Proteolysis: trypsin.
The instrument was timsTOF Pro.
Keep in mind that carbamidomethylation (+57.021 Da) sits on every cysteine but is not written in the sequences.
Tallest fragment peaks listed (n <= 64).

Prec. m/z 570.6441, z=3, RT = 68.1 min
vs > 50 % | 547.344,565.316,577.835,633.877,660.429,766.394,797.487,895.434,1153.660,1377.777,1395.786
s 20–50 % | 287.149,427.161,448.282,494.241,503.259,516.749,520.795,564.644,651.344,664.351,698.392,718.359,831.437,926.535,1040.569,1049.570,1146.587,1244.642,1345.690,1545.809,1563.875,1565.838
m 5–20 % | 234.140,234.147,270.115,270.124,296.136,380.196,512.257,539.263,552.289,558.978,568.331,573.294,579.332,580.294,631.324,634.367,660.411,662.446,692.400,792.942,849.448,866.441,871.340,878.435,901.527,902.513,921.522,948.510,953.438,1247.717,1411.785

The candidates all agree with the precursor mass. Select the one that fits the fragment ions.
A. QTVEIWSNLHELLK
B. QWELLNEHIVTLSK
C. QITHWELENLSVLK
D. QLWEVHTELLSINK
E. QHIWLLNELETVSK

Option B: QWELLNEHIVTLSK.

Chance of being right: 0.99
Matched peaks: y2 (234.147), a2 (287.149), internal EHI (380.196), b3-NH3 (427.161), y4 (448.282), b8-H2O++ (516.749), y9++ (520.795), b4-H2O (539.263), y5 (547.344), precursor-H2O+++ (564.644), y10-H2O++ (568.331), b9-H2O++ (573.294), y11++ (633.877), y6 (660.429), y12++ (698.392), b6-H2O (766.394), y7 (797.487), b7-H2O (895.434), y8 (926.535), y9 (1040.569), y10 (1153.660), b10-H2O (1244.642), b11-H2O (1345.690), y12-H2O (1377.777), y12 (1395.786), b13-H2O (1545.809), y13-H2O (1563.875)